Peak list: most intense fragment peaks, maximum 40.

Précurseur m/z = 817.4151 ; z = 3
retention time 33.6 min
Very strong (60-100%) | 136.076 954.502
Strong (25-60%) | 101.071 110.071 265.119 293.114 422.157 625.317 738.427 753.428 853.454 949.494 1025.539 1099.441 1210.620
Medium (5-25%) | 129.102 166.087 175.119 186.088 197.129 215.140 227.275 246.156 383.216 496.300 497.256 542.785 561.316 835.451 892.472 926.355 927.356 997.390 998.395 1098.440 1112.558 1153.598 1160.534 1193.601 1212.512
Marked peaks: {"y1": 175.119, "y2": 246.156, "y3": 383.216, "y4": 496.300, "y6": 738.427, "y7": 853.454, "y8": 954.502, "y9": 1025.539, "y10": 1153.598, "y11": 1210.620, "b4": 497.256, "b5": 625.317, "b7": 835.451, "b8": 892.472, "b9": 949.494, "b10": 1112.558, "y11-NH3": 1193.601, "b5-CH4SO": 561.316, "internal QG": 186.088, "Q immonium": 101.071, "H immonium": 110.071, "Y immonium": 136.076}
Likeliest peptide: VM(ox)IHQPLGGYQGQATDIEIHAR 0.99
Modified residues: oxidation on M2 | Elemental formula: C106H168N32O33S | Calculated mass: 2449.2172 Da | Share of listed intensity explained: 61% | Backbone bonds with an ion: 16 of 21 | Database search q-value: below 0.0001 | Observed mass: 2449.223 Da

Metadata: Digestion: trypsin. Fragmentation was done with HCD.